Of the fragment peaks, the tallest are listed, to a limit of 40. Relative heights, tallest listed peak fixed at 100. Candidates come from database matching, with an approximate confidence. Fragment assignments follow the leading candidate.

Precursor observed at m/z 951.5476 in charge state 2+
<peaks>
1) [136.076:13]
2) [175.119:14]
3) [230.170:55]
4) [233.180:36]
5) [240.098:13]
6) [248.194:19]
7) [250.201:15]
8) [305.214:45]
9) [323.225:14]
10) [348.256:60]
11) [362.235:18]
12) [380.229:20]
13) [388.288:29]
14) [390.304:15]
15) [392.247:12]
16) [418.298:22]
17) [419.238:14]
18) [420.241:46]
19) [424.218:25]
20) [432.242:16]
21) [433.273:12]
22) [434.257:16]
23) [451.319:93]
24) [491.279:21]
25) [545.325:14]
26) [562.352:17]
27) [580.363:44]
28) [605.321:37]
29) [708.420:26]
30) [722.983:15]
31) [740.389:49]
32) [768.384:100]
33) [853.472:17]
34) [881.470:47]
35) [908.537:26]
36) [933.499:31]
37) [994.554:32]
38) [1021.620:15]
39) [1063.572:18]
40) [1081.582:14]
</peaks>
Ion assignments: 451.32 -> y1; 580.36 -> y2; 708.42 -> y3; 908.54 -> y5; 1021.62 -> y6; 362.24 -> b1; 491.28 -> b2; 605.32 -> b3; 768.38 -> b4; 881.47 -> b5; 994.55 -> b6; 1081.58 -> b7; 562.35 -> y2-H2O; 1063.57 -> b7-H2O; 740.39 -> a4; 853.47 -> a5; 136.08 -> imm. Y; 305.21 -> cleaved tag
Putative IDs:
- [TMTpro]-GENYILSLQEK[TMTpro] - very strong
Formula: C73[13C]14H142N16[15N]4O26; Calculated monoisotopic mass: 1901.0755 Da; Bonds covered: 10 of 10; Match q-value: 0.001; Taxon: Rattus norvegicus; Precursor neutral mass: 1901.081 Da; Residues the ladder does not order: none

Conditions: Derived from Rattus norvegicus. Whole brain lysed in urea, Lys-C and trypsin digestion, 11-plex or 16-plex TMT labelling, offline basic reversed-phase fractionation, acidic LC-MS/MS on Orbitrap Fusion. The sample: material: whole brain. For digestion, trypsin was used. The instrument was Orbitrap Fusion, and the fragmentation method was HCD.